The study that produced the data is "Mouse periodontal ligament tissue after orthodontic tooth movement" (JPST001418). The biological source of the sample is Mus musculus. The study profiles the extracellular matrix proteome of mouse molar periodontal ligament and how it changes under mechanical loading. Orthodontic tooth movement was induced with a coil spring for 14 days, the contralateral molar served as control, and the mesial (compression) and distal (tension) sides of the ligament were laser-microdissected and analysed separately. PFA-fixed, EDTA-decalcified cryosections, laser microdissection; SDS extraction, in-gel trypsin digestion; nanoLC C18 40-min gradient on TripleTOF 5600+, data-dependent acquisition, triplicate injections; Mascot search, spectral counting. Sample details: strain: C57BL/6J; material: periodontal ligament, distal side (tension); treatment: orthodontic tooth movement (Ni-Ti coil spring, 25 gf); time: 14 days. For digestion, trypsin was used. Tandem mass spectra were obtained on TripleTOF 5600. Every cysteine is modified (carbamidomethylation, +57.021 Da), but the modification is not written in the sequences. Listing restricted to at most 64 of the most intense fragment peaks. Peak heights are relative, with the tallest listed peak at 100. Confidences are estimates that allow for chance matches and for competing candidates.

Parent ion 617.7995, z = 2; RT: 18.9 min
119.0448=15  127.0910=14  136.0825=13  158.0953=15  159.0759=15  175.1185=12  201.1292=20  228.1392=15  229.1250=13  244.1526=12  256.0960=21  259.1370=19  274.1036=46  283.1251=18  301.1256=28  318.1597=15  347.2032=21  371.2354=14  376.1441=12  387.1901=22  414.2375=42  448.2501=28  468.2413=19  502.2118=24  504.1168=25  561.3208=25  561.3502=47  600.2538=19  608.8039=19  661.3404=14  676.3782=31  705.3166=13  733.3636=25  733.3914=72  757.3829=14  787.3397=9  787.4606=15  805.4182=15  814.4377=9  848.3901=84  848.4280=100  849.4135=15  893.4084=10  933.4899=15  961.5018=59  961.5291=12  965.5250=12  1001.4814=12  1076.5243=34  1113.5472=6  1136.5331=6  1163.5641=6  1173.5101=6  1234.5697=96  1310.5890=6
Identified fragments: y(1)-NH3 = 158.0953, b(2) = 159.0759, y(1) = 175.1185, b(3)-H2O = 256.0960, y(2)-NH3 = 259.1370, b(3) = 274.1036, y(3) = 347.2032, b(4) = 387.1901, y(4) = 448.2501, b(5) = 502.2118, parent-H2O^2 = 608.8039, y(7) = 733.3914, b(8) = 787.3397, y(9) = 961.5018, y(10) = 1076.5243, y(11) = 1163.5641
Possible peptides: {"ASDLDGDLTATR": "99%"}
Modified residues: none; Formula: C49H83N15O22; Error: +0.6 ppm; Share of listed intensity explained: 32%; Bond coverage: 8 of 11; Protein: Reticulocalbin-1 (Rcn1, Q05186); Species: Mus musculus; Neutral mass: 1233.584 Da; Order not shown by the fragments: G6-L8, A10-T11